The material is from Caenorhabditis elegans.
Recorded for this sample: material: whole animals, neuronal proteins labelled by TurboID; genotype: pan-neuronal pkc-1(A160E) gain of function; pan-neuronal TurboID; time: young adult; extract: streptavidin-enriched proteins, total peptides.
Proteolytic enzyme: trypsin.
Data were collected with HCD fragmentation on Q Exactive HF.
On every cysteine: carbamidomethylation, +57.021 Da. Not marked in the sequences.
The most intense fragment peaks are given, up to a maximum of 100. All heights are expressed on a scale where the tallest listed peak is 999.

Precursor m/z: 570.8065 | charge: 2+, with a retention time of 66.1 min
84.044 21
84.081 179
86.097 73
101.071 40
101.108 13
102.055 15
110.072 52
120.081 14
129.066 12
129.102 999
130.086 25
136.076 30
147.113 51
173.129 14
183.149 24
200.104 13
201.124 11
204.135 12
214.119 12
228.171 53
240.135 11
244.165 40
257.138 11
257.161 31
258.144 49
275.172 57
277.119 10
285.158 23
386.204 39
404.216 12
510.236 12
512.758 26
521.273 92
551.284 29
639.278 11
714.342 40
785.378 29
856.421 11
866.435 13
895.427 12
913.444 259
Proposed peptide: VKGAAYFEQK
Match confidence: high
PTMs: none | Molecular formula: C53H81N13O15 | Explained intensity: 87% | Bonds covered: 9 of 9 | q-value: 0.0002 | Taxon: Caenorhabditis elegans | Precursor neutral mass: 1139.598 Da | Stretches of unproven order: none
Fragment ions: 84.044 [immonium E-H2O], 84.081 [immonium K-NH3], 101.071 [immonium Q], 101.108 [immonium K], 102.055 [immonium E], 120.081 [immonium F], 129.102 [y1-H2O], 130.086 [y1-NH3], 136.076 [immonium Y], 147.113 [y1], 200.104 [int. GAA], 228.171 [b2], 257.161 [y2-H2O], 258.144 [y2-NH3], 275.172 [y2], 386.204 [y3-H2O], 404.216 [y3], 512.758 [y9-NH3^2], 521.273 [y9^2], 551.284 [y4], 714.342 [y5], 785.378 [y6], 856.421 [y7], 866.435 [b8], 895.427 [y8-H2O], 913.444 [y8]